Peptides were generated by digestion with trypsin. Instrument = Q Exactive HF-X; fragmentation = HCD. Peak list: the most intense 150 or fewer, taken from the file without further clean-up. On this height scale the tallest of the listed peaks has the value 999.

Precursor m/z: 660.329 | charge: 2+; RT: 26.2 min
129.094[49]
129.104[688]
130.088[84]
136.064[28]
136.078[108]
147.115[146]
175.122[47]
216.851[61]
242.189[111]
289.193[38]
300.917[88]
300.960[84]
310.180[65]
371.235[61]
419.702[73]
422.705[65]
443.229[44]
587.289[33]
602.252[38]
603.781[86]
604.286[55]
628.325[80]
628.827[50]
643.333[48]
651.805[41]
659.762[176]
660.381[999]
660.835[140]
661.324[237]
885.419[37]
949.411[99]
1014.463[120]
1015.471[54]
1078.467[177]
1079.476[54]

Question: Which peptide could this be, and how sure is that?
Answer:
#1 LKETM(+15.99)NNYYK: confident

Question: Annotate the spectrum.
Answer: 129.104 = y1-H2O+, 130.088 = y1-NH3+, 136.078 = immonium Y, 147.115 = y1+, 242.189 = b2+, 310.180 = y2+, 371.235 = b3+, 587.289 = y4+, 603.781 = y9++, 604.286 = y9++ isotope, 628.325 = precursor-CH4SO++, 628.827 = precursor-CH4SO++ isotope, 651.805 = precursor-NH3++, 885.419 = y7-CH4SO+, 949.411 = y7+, 1014.463 = y8-CH4SO+, 1015.471 = y8-CH4SO+ isotope, 1078.467 = y8+, 1079.476 = y8+ isotope

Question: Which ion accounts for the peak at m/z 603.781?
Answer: The ion observed at m/z 603.781 is y9++. It represents the last 9 residues (KETMNNYYK), charge 2+.